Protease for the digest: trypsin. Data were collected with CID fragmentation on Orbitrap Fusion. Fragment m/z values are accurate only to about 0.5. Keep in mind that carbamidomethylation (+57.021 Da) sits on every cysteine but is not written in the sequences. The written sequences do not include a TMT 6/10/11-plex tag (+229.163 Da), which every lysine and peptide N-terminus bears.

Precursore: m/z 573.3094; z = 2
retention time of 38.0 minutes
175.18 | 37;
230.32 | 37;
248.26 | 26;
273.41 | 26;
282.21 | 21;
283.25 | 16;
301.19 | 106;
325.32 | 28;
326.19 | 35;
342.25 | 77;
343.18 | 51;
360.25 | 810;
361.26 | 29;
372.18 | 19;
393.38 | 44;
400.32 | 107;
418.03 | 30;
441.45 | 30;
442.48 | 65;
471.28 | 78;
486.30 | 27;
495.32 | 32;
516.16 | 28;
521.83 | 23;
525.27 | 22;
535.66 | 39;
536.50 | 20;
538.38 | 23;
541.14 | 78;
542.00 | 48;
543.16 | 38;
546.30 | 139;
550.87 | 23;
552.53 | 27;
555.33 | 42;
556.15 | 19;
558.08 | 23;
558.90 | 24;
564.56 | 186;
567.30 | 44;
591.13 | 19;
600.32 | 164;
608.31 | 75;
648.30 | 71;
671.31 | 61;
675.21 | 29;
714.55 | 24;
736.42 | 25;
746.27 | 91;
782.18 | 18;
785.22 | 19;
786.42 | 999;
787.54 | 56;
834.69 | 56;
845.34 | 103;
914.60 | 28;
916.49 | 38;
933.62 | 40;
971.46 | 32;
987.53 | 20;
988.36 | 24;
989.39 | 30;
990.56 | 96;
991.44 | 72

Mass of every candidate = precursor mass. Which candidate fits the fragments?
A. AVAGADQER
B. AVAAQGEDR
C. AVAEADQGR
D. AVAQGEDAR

C, AVAEADQGR.

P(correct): 0.99
What each peak is: 175.18 is y1; 360.25 is y3; 546.30 is y5; 675.21 is y6; 746.27 is y7; 845.34 is y8; 301.19 is b1; 400.32 is b2; 471.28 is b3; 600.32 is b4; 671.31 is b5; 786.42 is b6; 914.60 is b7; 971.46 is b8; 342.25 is y3-H2O; 372.18 is a2; 564.56 is precursor-H2O++; 361.26 is y3 isotope; 787.54 is b6 isotope